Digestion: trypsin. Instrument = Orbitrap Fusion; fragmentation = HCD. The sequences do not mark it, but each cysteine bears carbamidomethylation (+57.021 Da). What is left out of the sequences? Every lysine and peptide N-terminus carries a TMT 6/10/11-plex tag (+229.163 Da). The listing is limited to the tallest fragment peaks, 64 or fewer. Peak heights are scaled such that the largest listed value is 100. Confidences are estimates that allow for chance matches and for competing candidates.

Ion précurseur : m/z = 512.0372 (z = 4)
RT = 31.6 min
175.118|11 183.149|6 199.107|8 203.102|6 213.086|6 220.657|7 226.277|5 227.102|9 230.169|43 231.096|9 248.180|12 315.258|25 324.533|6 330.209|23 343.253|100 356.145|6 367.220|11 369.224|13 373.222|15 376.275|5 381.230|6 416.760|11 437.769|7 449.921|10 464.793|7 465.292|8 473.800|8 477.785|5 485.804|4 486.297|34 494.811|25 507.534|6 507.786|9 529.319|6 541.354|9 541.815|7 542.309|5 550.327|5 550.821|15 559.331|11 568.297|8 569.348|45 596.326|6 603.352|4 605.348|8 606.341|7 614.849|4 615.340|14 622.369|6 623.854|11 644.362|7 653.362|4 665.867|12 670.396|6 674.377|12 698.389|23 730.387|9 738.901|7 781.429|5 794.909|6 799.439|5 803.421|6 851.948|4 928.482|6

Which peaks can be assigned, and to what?
175.12 = y(1), 369.22 = y(3), 494.81 = y(8)²⁺, 330.21 = y(8)³⁺, 559.33 = y(9)²⁺, 373.22 = y(9)³⁺, 623.85 = y(10)²⁺, 674.38 = y(11)²⁺, 449.92 = y(11)³⁺, 738.90 = y(12)²⁺, 803.42 = y(13)²⁺, 851.95 = y(14)²⁺, 568.30 = y(14)³⁺, 343.25 = b(1), 569.35 = b(3), 698.39 = b(4), 799.44 = b(5), 928.48 = b(6), 605.35 = y(5)-NH3, 381.23 = y(6)-NH3²⁺, 437.77 = y(7)-NH3²⁺, 486.30 = y(8)-NH3²⁺, 550.33 = y(9)-H2O²⁺, 550.82 = y(9)-NH3²⁺, 614.85 = y(10)-H2O²⁺, 615.34 = y(10)-NH3²⁺, 665.87 = y(11)-NH3²⁺, 730.39 = y(12)-NH3²⁺, 794.91 = y(13)-NH3²⁺, 781.43 = b(5)-H2O, 315.26 = a(1), 541.35 = a(3), 670.40 = a(4), 507.53 = parent-H2O⁴⁺, 507.79 = parent-NH3⁴⁺, 199.11 = internal PE-CO, 203.10 = internal ET-CO, 213.09 = internal ET-H2O, 227.10 = internal PE, 231.10 = internal ET, 356.15 = internal PEE, 230.17 = cleaved tag

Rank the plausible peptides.
IPEETEEPIRPRPPR
Probability: 0.99